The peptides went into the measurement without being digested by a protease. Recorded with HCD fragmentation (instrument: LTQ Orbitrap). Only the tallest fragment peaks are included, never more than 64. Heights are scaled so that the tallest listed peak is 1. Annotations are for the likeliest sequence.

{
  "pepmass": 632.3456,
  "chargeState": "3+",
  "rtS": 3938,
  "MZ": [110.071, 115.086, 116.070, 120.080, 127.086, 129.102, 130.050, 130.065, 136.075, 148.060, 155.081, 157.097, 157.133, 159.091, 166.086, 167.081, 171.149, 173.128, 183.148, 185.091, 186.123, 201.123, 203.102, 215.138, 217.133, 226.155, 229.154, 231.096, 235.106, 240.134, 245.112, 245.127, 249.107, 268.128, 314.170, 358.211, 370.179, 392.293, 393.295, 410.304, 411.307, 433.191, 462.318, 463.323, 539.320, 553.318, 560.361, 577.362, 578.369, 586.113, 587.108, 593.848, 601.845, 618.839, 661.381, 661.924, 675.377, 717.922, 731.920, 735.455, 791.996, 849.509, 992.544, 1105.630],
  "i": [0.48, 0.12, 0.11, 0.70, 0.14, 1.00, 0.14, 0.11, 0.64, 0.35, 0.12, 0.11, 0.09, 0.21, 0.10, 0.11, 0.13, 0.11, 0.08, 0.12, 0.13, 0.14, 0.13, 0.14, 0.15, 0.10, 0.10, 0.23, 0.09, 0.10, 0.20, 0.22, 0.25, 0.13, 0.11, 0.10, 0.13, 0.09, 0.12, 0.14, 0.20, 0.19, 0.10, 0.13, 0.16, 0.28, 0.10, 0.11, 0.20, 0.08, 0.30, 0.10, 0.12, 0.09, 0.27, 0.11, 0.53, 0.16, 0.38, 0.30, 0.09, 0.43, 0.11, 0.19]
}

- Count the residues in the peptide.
  The peptide has 15 residues.

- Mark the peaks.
  120.080,imm(F)
136.075,imm(Y)
675.377,b10^2
110.071,imm(H)
731.920,b11^2
148.060,y1
553.318,b8^2
249.107,y2
231.096,y2-H2O
433.191,y4
1105.630,b8
130.050,y1-H2O
601.845,b9^2
992.544,b7
358.211,internal-LPF

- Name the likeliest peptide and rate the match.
  1. LFRKFHYLPFLPSTE	99%